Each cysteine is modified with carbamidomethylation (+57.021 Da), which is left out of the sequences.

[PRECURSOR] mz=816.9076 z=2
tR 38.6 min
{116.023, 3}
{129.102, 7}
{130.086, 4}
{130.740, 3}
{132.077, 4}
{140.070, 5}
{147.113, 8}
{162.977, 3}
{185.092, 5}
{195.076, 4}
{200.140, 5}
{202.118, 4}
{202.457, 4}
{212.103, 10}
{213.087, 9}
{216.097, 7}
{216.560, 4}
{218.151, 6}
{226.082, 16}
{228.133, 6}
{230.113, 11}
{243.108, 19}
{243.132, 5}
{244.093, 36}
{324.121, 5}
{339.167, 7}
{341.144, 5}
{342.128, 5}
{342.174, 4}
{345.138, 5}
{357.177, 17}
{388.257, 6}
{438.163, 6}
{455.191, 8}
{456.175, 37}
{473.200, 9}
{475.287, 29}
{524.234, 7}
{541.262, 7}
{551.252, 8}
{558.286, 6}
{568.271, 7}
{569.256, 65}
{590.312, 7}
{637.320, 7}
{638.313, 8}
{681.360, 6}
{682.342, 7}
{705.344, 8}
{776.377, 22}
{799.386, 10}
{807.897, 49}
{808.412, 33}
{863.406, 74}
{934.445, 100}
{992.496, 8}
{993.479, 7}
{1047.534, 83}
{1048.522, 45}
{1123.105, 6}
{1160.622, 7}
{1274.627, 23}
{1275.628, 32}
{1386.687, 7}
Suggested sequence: QTENLLASADDSGAIK [very strong]
Theoretical neutral mass: 1631.8002 Da
Matched intensity: 71%
From protein: WD repeat-containing protein 53 (WDR53, Q7Z5U6)
Species: Homo sapiens
Neutral mass: 1631.801 Da
Interpreted peaks:
- y1-18, 129.10
- y1-17, 130.09
- y1, 147.11
- internal NL-28, 200.14
- a2, 202.12
- b2-18, 212.10
- b2-17, 213.09
- internal SGA, 216.10
- internal EN-18, 226.08
- internal NL, 228.13
- b2, 230.11
- internal EN, 244.09
- internal ENL-18, 339.17
- b3-18, 341.14
- b3-17, 342.13
- internal TEN, 345.14
- internal ENL, 357.18
- y4, 388.26
- b4-18, 455.19
- b4-17, 456.18
- b4, 473.20
- y5, 475.29
- b5-18, 568.27
- b5-17, 569.26
- y6, 590.31
- b6-18, 681.36
- b6-17, 682.34
- y7, 705.34
- y8, 776.38
- precursor-18^2, 807.90
- y9, 863.41
- y10, 934.45
- y11, 1047.53
- y12, 1160.62
- y14-17, 1386.69

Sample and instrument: Sample origin: Homo sapiens. Fragmentation | HCD.